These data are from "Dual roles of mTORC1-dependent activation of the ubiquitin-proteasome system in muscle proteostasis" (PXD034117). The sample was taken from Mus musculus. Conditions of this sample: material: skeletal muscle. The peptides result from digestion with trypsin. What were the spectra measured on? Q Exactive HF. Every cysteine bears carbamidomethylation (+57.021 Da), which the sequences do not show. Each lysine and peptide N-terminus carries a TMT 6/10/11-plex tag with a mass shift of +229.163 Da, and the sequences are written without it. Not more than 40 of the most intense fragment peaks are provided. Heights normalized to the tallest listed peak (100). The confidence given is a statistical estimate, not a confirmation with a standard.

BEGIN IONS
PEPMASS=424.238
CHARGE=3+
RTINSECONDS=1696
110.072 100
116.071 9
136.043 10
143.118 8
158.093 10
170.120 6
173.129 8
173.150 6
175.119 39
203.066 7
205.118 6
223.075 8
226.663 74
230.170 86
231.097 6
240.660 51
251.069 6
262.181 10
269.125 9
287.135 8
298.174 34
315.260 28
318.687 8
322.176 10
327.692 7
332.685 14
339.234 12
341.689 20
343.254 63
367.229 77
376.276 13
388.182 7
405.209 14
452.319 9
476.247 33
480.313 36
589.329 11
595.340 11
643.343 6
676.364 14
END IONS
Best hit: LHDSLATER
P(correct): 0.99
Mods: only the fixed ones
Share of listed intensity explained: 67%
Bond coverage: 7 of 8
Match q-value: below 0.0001
Protein: Signal peptidase complex subunit 2 (Spcs2, Q9CYN2)
Species: Mus musculus
Measured neutral mass: 1269.692 Da
Order not shown by the fragments: T7-E8
Peak identities:
110.072	imm(H)
158.093	y1-17
175.119	y1
203.066	int DS
230.170	cleaved tag
231.097	int TE
240.660	b2^2+
287.135	y2-17
298.174	b3^2+
315.260	a1
332.685	b4-18^2+
341.689	b4^2+
343.254	b1
388.182	y3-17
405.209	y3
452.319	a2
476.247	y4
480.313	b2
589.329	y5
595.340	b3
676.364	y6